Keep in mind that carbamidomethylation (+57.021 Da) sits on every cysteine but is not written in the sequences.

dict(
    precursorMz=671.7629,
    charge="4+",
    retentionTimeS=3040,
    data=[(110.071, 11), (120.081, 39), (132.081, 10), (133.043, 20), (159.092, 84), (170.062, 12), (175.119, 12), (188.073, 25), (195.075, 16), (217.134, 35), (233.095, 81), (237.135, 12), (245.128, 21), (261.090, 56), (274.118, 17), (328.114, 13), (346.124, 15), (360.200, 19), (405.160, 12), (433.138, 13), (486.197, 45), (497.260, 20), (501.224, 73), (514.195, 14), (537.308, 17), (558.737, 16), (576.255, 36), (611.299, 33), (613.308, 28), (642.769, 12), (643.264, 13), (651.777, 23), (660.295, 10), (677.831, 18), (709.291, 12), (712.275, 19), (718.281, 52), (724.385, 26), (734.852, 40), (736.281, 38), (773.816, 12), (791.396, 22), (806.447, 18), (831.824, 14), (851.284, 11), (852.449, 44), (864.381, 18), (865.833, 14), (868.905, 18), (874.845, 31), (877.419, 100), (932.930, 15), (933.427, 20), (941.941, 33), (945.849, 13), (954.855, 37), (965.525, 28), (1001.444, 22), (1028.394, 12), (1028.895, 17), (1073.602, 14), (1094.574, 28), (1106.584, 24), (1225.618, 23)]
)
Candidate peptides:
1. ETDWPFCSDEDWN(+0.98)HKCPSGCR (prob. 0.99)
Modified residues: deamidation on N13 | Formula: C112H154N32O40S3 | Theoretical neutral mass: 2683.0162 Da | Share of listed intensity explained: 42% | Measured neutral mass: 2683.022 Da
Explained peaks:
  110.071 immonium H
  120.081 immonium F
  133.043 immonium C(cam)
  159.092 immonium W
  175.119 y1
  188.073 y3-NH3++
  328.114 b3-H2O
  346.124 b3
  405.160 internal PFC
  501.224 y8++
  514.195 b4-H2O
  558.737 y9++
  576.255 y5
  642.769 y10-H2O++
  643.264 y10-NH3++
  651.777 y10++
  709.291 y11++
  718.281 y17+++
  736.281 y6
  773.816 y12++
  864.381 y7
  865.833 y14-H2O++
  874.845 y14++
  945.849 y15-H2O++
  954.855 y15++
  1001.444 y8
  1028.394 y16++
  1028.895 y16++ iso1

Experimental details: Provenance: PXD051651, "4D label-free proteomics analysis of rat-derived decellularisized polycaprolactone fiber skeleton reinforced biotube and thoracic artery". Material from Rattus norvegicus was analysed. Experimental condition: material: decellularized polycaprolactone fiber reinforced biotube. Cleavage enzyme: trypsin. The fragmentation method was HCD, and the measurements were made on Orbitrap Fusion.